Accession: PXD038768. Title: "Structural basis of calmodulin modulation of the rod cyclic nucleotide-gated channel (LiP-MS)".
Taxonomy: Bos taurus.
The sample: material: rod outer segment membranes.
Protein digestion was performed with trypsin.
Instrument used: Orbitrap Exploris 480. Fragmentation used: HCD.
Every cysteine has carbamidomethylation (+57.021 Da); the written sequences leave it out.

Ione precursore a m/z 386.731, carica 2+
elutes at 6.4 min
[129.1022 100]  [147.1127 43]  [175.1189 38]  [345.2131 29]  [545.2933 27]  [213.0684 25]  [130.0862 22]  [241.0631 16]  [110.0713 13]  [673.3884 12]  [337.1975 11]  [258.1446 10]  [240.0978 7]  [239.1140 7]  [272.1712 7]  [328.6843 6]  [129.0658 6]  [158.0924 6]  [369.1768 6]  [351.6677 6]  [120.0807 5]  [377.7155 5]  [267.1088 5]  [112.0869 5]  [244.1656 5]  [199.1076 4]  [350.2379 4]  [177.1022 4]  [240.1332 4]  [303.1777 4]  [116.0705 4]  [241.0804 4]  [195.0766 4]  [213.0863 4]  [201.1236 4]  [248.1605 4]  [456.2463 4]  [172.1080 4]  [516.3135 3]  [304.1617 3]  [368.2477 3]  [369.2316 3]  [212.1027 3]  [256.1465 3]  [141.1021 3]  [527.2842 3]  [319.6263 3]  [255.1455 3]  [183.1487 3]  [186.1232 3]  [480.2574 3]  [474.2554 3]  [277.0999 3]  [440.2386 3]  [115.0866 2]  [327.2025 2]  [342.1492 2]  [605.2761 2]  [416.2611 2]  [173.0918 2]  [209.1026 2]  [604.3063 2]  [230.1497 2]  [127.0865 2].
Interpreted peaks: [(147.1127, "y1 +K"), (248.1605, "y2 +T"), (345.2131, "y3 +P"), (474.2554, "y4 +E"), (545.2933, "y5 +A"), (673.3884, "y6 +K"), (337.1975, "y6(2+)"), (129.1022, "y1-18"), (130.0862, "y1-17"), (230.1497, "y2-18"), (327.2025, "y3-18"), (456.2463, "y4-18"), (527.2842, "y5-18"), (328.6843, "y6-17(2+)")]
Peptide call: VKAEPTK - high
PTMs: none | Share of listed intensity explained: 49% | Precursor neutral mass: 771.447 Da | Order not fixed by the main ion series: none